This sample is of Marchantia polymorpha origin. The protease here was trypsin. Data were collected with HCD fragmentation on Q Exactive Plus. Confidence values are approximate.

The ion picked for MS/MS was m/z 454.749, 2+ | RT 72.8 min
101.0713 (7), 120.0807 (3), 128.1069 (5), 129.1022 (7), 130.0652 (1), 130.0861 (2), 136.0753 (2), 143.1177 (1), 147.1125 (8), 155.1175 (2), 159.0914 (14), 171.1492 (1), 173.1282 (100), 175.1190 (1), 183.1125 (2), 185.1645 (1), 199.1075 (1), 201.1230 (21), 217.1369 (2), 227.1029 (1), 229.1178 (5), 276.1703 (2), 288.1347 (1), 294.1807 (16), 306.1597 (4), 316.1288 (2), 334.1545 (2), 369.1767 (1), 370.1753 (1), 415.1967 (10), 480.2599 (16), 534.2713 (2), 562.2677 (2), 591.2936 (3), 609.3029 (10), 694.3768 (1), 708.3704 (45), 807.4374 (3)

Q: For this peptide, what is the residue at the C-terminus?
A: It is lysine (K).

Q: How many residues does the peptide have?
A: A total of 7 residues.

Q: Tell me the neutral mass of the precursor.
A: 907.483 Da [(m/z − 1.00728) × 2].

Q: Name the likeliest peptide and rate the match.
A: {"TVVEWFK": 0.99}

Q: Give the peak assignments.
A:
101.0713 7 n/a
120.0807 3 immonium F
128.1069 5 n/a
129.1022 7 y1-H2O
130.0652 1 n/a
130.0861 2 y1-NH3
136.0753 2 n/a
143.1177 1 n/a
147.1125 8 y1
155.1175 2 n/a
159.0914 14 immonium W
171.1492 1 n/a
173.1282 100 a2
175.1190 1 n/a
183.1125 2 b2-H2O
185.1645 1 n/a
199.1075 1 n/a
201.1230 21 b2
217.1369 2 n/a
227.1029 1 n/a
229.1178 5 int VE
276.1703 2 y2-H2O
288.1347 1 int EW-CO
294.1807 16 y2
306.1597 4 int WF-CO
316.1288 2 int EW
334.1545 2 int WF
369.1767 1 n/a
370.1753 1 n/a
415.1967 10 int VEW
480.2599 16 y3
534.2713 2 n/a
562.2677 2 int VEWF
591.2936 3 y4-H2O
609.3029 10 y4
694.3768 1 n/a
708.3704 45 y5
807.4374 3 y6

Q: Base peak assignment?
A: You are looking at a2 at m/z 173.1282, which corresponds to the first 2 residues (TV), charge 1+, minus CO.